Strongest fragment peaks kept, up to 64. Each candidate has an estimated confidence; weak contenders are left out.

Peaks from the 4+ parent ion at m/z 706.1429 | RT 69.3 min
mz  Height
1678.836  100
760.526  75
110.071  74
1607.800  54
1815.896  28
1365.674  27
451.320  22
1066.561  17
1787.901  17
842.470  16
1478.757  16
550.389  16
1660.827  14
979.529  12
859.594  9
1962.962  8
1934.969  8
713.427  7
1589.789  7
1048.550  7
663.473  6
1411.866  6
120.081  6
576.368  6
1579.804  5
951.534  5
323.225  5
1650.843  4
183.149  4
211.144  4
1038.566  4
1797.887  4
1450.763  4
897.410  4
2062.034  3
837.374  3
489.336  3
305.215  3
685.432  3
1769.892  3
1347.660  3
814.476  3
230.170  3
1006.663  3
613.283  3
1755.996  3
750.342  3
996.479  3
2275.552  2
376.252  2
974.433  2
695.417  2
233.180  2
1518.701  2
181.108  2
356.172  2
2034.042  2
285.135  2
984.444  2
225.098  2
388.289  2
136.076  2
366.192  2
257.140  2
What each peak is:
451.320 → y1 +K[+304.2071]
550.389 → y2 +V
663.473 → y3 +L
760.526 → y4 +P
859.594 → y5 +V
1006.663 → y6 +F
1755.996 → y13
376.252 → b1 +[+304.2071]-A
489.336 → b2 +I
576.368 → b3 +S
713.427 → b4 +H
842.470 → b5 +E
979.529 → b6 +H
1066.561 → b7 +S
1365.674 → b10 +PSD
1478.757 → b11 +L
1607.800 → b12 +E
1678.836 → b13 +A
1815.896 → b14 +H
1962.962 → b15 +F
2062.034 → b16 +V
695.417 → b4-H2O
1048.550 → b7-H2O
1347.660 → b10-H2O
1589.789 → b12-H2O
1660.827 → b13-H2O
1797.887 → b14-H2O
685.432 → a4
814.476 → a5
951.534 → a6
1038.566 → a7
1450.763 → a11
1579.804 → a12
1650.843 → a13
1787.901 → a14
1934.969 → a15
2034.042 → a16
183.149 → int. PL-CO
211.144 → int. PL
225.098 → int. SH
257.140 → int. HF-CO
285.135 → int. HF
356.172 → int. AHF
613.283 → int. PSDLEA
110.071 → immonium H
120.081 → immonium F
305.215 → intact tag
Interpretation: [+304.2071]-AISHEHSPSDLEAHFVPLVK[+304.2071], 99%
Mods: a TMTpro tag on the N-terminus and a TMTpro tag on K20
Molecular formula: C116[13C]14H203N29[15N]4O36
Monoisotopic mass: 2820.5420 Da
Matched intensity: 93%
Backbone bonds with an ion: 17 of 19
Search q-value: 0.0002
Residues the ladder does not order: P8-D10

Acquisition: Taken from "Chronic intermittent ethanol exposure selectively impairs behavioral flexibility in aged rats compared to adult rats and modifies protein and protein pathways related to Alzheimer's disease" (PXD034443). Derived from Rattus norvegicus. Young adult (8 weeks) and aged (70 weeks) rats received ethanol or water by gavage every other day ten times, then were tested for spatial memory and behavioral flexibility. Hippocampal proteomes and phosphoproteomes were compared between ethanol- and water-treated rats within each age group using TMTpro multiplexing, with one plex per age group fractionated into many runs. Experimental condition: material: hippocampus; time: young adult (8 weeks old at start); tmt mix: ethanol gavage and water gavage rats; fraction: 2. The proteins had been digested by trypsin. Instrument = Q Exactive HF.